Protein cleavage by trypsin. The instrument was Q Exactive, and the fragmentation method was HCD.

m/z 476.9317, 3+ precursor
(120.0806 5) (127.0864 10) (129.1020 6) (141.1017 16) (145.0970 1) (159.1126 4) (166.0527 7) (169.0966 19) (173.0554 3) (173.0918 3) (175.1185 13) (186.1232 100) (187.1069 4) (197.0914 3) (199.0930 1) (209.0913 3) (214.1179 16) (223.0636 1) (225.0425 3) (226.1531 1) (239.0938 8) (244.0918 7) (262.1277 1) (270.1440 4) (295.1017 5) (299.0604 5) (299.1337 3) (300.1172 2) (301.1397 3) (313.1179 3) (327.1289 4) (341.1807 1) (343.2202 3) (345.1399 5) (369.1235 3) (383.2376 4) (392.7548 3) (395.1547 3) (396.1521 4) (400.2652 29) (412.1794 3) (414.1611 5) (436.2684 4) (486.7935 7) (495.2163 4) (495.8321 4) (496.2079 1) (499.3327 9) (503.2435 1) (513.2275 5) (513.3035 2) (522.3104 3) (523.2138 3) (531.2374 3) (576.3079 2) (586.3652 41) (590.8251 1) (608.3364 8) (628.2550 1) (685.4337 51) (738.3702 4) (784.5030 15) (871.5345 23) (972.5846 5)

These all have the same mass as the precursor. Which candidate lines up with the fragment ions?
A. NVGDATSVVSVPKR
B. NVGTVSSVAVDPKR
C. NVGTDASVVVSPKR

A, peptide NVGDATSVVSVPKR. How many b and y ions does each candidate match? 15 for A, 4 for B and 11 for C.

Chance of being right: 99%
Peaks accounted for: [(145.10, "AT-28 internal"), (159.11, "SV-28 internal"), (169.10, "SV-18 internal"), (173.06, "GD internal"), (173.09, "AT internal"), (175.12, "y(1)"), (186.12, "a(2)"), (187.11, "SV internal"), (197.09, "b(2)-17"), (214.12, "b(2)"), (226.15, "PK internal"), (244.09, "GDA internal"), (343.22, "y(6)^2"), (345.14, "GDAT internal"), (383.24, "y(3)-17"), (392.75, "y(7)^2"), (400.27, "y(3)"), (436.27, "y(8)^2"), (486.79, "y(9)^2"), (499.33, "y(4)"), (513.30, "y(10)-18^2"), (522.31, "y(10)^2"), (586.37, "y(5)"), (608.34, "y(12)^2"), (628.26, "b(7)-17"), (685.43, "y(6)"), (784.50, "y(7)"), (871.53, "y(8)"), (972.58, "y(9)")]